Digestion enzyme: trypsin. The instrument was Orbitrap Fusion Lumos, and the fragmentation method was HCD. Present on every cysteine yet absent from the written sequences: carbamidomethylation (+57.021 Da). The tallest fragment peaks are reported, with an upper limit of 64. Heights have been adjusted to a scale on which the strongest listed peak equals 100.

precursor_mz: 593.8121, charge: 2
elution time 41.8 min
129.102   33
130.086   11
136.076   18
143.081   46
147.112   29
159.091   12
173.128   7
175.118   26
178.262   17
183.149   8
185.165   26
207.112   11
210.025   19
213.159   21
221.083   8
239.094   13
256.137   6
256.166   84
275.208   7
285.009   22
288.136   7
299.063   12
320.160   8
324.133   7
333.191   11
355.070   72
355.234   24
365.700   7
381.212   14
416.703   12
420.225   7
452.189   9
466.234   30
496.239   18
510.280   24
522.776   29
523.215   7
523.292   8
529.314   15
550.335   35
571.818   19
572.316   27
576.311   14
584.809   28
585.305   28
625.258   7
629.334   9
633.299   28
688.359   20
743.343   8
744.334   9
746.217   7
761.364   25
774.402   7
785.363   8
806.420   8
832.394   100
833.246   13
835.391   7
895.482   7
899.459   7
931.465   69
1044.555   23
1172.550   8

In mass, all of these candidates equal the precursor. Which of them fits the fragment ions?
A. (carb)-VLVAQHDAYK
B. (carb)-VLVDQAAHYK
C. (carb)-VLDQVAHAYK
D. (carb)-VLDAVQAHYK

Option A.

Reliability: 85%
Explained peaks: 832.394 = y7; 256.166 = b2; 931.465 = y8; 143.081 = b1; 129.102 = y1-H2O; 466.234 = y8++; 522.776 = y9++; 147.112 = y1; 585.305 = p-NH3++; 633.299 = y5; 584.809 = p-H2O++; 185.165 = LV-CO internal; 761.364 = y6; 355.234 = b3; 1044.555 = y9; 213.159 = LV internal; 136.076 = imm. Y; 496.239 = y4; 381.212 = y3; 416.703 = y7++; 130.086 = y1-NH3; 744.334 = y6-NH3; 452.189 = AQHD internal; 743.343 = y6-H2O; 806.420 = b7; 324.133 = HDA internal